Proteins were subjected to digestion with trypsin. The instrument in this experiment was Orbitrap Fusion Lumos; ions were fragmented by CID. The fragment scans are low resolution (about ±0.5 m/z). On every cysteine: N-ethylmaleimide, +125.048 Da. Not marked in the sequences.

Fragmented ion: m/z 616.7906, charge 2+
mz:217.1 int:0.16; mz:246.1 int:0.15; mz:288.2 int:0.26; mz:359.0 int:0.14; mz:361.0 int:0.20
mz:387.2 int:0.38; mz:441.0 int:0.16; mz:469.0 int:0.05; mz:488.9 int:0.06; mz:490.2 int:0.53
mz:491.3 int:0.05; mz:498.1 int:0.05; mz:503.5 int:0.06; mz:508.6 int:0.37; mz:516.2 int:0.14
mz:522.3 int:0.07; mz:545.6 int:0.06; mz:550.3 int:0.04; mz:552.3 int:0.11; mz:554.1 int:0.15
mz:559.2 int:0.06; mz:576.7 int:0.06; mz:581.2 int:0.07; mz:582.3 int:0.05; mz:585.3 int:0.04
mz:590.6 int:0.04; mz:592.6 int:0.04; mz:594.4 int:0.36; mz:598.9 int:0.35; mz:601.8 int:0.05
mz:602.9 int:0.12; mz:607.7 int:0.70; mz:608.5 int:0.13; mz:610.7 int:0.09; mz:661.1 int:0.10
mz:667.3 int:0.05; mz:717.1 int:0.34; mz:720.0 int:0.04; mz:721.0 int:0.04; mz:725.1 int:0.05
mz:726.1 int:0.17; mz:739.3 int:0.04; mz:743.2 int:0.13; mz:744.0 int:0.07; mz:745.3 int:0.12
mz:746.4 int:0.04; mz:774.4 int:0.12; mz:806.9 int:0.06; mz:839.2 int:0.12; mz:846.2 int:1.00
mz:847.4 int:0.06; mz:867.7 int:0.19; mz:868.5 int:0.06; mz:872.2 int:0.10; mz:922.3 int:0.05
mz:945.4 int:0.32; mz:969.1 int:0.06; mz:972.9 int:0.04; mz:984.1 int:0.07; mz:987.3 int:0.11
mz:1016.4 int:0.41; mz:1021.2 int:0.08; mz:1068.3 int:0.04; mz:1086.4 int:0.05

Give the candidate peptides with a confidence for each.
{"SEAVENLEDAR": "firm"}

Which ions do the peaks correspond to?
246.1 (y2) | 361.0 (y3) | 490.2 (y4) | 717.1 (y6) | 846.2 (y7) | 945.4 (y8) | 1016.4 (y9) | 508.6 (y9++) | 217.1 (b2) | 288.2 (b3) | 387.2 (b4) | 516.2 (b5) | 743.2 (b7) | 872.2 (b8) | 987.3 (b9) | 585.3 (y5-H2O) | 498.1 (b5-H2O) | 725.1 (b7-H2O) | 359.0 (a4 or y6++) | 607.7 (precursor-H2O++) | 491.3 (y4 13C) | 744.0 (b7 13C)

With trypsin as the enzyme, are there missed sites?
No site was missed.

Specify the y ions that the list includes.
y2, y3, y4, y6, y7, y8 and y9.